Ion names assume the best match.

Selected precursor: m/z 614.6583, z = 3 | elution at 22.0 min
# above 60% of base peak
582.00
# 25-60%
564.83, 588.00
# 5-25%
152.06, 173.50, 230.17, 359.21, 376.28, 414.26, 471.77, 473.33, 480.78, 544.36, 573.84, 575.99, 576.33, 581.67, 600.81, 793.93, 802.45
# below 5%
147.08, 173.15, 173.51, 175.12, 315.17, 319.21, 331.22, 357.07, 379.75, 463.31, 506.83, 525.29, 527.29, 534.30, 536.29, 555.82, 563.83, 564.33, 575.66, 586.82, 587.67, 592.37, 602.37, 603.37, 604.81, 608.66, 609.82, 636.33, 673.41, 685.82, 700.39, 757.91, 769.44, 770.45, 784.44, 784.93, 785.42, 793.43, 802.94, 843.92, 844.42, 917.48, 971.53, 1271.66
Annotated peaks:
m/z 376.28: y1 +K[+229.1629]
m/z 473.33: y2 +P
m/z 544.36: y3 +A
m/z 673.41: y4 +E
m/z 802.45: y5 +E
m/z 917.48: y6 +D
m/z 379.75: b3++ +[+229.1629]-GK[+229.1629]N
m/z 784.44: y5-H2O
m/z 785.42: y5-NH3
m/z 414.26: b4-H3PO4++
m/z 471.77: b5-H3PO4++
m/z 536.29: b6-H3PO4++
m/z 600.81: b7-H3PO4++
m/z 1271.66: b8-H3PO4
m/z 636.33: b8-H3PO4++
m/z 582.00: parent-H3PO4+++
m/z 608.66: parent-H2O+++
m/z 230.17: tag ion
Top candidate: [+229.1629]-GK[+229.1629]NS[+79.9663]DEEAPK[+229.1629] (confidence 0.99)
Molecular formula: C67[13C]12H132N16[15N]3O28P; Monoisotopic mass: 1840.9540 Da; From protein: Inhibitor of growth protein 4 (ING4, Q9UNL4); Organism: Homo sapiens; Precursor neutral mass: 1840.953 Da

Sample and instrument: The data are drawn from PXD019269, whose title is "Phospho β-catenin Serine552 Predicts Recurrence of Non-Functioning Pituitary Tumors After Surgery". Biological source: Homo sapiens. Experimental condition: material: pituitary tumour tissue; clinical group: non-functioning pituitary tumour; extract: TiO2 phosphopeptide enrichment; tmt channels: non-invasive/non-recurrent (126), invasive (127, 129), recurrent (130); fraction: bRPLC fraction 3. Enzymatic digestion was performed using trypsin. MS2 spectra: HCD, acquired on LTQ Orbitrap.